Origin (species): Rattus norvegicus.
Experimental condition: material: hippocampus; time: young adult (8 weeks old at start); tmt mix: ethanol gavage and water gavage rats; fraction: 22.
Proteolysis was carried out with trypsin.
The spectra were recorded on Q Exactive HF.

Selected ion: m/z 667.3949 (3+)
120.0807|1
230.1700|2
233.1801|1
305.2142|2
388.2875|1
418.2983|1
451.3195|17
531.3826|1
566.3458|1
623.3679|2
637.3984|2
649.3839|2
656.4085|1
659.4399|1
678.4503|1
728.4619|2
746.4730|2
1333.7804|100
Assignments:
451.3195 y1
637.3984 y2
418.2983 b1
531.3826 b2
659.4399 b3
746.4730 b4
728.4619 b4-H2O
120.0807 F immonium
305.2142 cleaved tag
ID: [TMTpro]-IIQSLLDEFWK[TMTpro]
Confidence in the match: 0.99
Mods: a TMTpro tag on the N-terminus and a TMTpro tag on K11
Calculated mass: 1999.1639 Da
Precursor error: -0.5 ppm
Backbone bonds with an ion: 6 of 10
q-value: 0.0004
Measured neutral mass: 1999.163 Da
Order not fixed by the main ion series: L5-F9